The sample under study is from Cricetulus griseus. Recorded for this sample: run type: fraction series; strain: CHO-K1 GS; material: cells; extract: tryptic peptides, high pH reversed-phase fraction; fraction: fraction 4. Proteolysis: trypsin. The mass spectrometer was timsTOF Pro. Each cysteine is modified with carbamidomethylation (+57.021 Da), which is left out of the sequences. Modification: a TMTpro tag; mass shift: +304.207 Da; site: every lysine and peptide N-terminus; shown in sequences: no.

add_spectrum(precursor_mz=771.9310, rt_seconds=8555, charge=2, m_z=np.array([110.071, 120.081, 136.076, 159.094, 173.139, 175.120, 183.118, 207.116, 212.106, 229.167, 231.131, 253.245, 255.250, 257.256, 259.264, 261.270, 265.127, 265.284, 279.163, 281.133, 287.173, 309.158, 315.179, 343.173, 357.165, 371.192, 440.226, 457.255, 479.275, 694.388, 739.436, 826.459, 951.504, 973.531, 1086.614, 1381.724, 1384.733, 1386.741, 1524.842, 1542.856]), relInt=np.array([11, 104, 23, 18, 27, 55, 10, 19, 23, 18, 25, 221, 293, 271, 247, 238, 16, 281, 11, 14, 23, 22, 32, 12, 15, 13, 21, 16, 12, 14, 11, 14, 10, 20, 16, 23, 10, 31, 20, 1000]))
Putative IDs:
1. SSLFSFLPGGAR - 90%
Modified residues: only the fixed ones; Molecular formula: C65[13C]7H112N16[15N]2O19; Calculated mass: 1541.8527 Da; Mass error: -3.4 ppm; Matched intensity: 40%; Backbone bonds with an ion: 7 of 11; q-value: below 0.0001; Protein's organism: Cricetulus griseus; Neutral mass: 1541.847 Da
Fragment ions: 120.081 -> Imm-F; 175.120 -> y(1); 343.173 -> y(4)-NH3; 440.226 -> y(5)-NH3; 457.255 -> y(5); 479.275 -> b(2); 739.436 -> b(4); 826.459 -> b(5); 951.504 -> y(9); 973.531 -> b(6); 1086.614 -> b(7); 1542.856 -> parent